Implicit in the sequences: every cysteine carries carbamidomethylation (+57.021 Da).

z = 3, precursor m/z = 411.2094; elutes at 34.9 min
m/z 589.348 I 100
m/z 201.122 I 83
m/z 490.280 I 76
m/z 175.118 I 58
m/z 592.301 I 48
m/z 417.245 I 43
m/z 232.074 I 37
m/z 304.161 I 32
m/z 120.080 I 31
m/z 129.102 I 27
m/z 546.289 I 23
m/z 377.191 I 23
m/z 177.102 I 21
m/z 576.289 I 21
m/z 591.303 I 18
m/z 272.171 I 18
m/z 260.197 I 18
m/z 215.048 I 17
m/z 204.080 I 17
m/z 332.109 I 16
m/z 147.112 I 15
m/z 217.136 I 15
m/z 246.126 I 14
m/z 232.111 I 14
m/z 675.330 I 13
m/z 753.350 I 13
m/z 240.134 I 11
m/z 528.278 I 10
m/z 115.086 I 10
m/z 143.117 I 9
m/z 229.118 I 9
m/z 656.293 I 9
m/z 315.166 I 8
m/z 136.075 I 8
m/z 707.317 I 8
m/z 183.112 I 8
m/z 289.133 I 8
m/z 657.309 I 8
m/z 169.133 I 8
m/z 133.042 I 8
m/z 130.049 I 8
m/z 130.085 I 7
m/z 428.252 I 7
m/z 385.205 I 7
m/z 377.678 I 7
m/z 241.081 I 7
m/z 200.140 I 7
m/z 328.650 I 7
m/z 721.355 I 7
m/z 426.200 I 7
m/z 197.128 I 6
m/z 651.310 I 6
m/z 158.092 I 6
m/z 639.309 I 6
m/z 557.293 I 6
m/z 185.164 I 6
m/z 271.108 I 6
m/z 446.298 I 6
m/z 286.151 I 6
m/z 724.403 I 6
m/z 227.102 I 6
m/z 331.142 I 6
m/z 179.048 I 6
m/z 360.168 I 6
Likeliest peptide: AKDLEEELER
Confidence: 99%
Modified residues: none | Formula: C51H86N14O21 | Calculated monoisotopic mass: 1230.6092 Da | Precursor mass error: -2.3 ppm | Matched intensity: 21% | Cleavages seen: 8 of 9
Ions assigned:
- y1 +R, 175.118
- y2 +E, 304.161
- y3 +L, 417.245
- y4 +E, 546.289
- y5 +E, 675.330
- b2 +AK, 200.140
- b3 +D, 315.166
- b4 +L, 428.252
- b5 +E, 557.293
- y1-NH3, 158.092
- y2-H2O, 286.151
- y4-H2O, 528.278
- b2-NH3, 183.112

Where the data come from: The sample originates from Homo sapiens. Sample conditions: material: retinal pigment epithelium, organelle-enriched fraction; clinical group: no AMD (Minnesota Grading System stage 1). The proteins had been digested by trypsin. Data acquired on Orbitrap Fusion Lumos.